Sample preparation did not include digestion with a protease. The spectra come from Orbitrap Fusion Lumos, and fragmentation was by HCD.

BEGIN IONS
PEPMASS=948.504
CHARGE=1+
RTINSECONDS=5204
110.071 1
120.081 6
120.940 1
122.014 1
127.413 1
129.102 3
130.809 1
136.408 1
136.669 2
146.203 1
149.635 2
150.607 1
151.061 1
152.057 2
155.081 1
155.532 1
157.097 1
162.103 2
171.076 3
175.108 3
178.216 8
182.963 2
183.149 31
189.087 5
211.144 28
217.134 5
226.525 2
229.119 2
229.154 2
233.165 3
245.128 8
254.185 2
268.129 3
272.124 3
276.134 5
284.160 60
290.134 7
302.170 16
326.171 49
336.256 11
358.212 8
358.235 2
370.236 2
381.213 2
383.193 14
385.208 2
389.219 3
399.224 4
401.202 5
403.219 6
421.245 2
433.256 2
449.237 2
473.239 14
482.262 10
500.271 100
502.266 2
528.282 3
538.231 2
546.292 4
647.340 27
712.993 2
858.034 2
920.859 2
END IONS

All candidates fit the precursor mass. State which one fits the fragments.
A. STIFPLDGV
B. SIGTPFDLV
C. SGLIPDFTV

STIFPLDGV, choice A.

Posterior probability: 0.99
Annotation: 120.081 -> Imm-F, 157.097 -> y2-H2O, 175.108 -> y2, 189.087 -> b2, 272.124 -> y3-H2O, 290.134 -> y3, 302.170 -> b3, 326.171 -> internal PLD, 358.212 -> internal IFP, 383.193 -> internal PLDG, 385.208 -> y4-H2O, 403.219 -> y4, 421.245 -> a4, 449.237 -> b4, 473.239 -> internal FPLD, 482.262 -> y5-H2O, 500.271 -> y5, 528.282 -> b5-H2O, 546.292 -> b5, 647.340 -> y6